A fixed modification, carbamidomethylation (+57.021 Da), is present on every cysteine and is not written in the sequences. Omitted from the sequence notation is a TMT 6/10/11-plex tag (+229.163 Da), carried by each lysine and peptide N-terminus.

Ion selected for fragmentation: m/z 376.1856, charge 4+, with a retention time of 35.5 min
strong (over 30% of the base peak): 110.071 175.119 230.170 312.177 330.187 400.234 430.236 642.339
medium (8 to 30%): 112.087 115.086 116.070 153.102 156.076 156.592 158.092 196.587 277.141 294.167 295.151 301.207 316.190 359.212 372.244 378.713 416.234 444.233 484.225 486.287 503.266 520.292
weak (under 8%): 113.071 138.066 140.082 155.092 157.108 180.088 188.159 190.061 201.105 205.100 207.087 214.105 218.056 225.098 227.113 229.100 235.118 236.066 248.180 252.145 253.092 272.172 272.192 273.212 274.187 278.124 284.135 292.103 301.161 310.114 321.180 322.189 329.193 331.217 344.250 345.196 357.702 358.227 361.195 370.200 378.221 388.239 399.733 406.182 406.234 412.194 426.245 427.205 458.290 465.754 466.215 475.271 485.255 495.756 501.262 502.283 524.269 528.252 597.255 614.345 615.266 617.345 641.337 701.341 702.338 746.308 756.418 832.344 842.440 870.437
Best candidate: EGSRPMMGDHR (very high)
PTMs: only the fixed ones; Chemical formula: C57[13C]4H101N20[15N]O19S2; Calculated monoisotopic mass: 1500.7129 Da; Error: +0.3 ppm; Matched intensity: 57%; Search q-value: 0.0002; Protein match: Scaffold attachment factor B2 (SAFB2, Q14151); Species: Homo sapiens; Observed mass: 1500.713 Da; Stretches of unproven order: none
Assigned peaks: 312.177 = y2 | 110.071 = imm H | 175.119 = y1 | 330.187 = b4 2+ | 230.170 = whole tag | 642.339 = b4-NH3 | 156.592 = y2 2+ | 378.713 = b5 2+ | 112.087 = imm R-NH3 | 444.233 = b6 2+ | 484.225 = y4 | 359.212 = b1 | 416.234 = b2 | 294.167 = y2-H2O | 503.266 = b3 | 295.151 = y2-NH3 | 158.092 = y1-NH3 | 475.271 = a3 | 615.266 = y5 | 201.105 = PM-CO internal | 331.217 = a1 | 388.239 = a2 | 253.092 = DH internal | 370.200 = b5-NH3 2+ | 756.418 = b5 | 157.108 = y1-H2O | 466.215 = y4-H2O | 485.255 = b3-H2O | 310.114 = GDH internal | 427.205 = y3 | 746.308 = y6 | 229.100 = PM internal | 870.437 = b6-NH3 | 225.098 = DH-CO internal | 321.180 = b4-H2O 2+ | 214.105 = y3 2+ | 597.255 = y5-H2O | 301.161 = GSR internal | 205.100 = y3-H2O 2+

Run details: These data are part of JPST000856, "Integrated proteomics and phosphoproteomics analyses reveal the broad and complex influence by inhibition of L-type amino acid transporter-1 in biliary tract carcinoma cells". The sample was sourced from Homo sapiens. Peptides were produced with trypsin as the protease. MS/MS acquired on Q Exactive.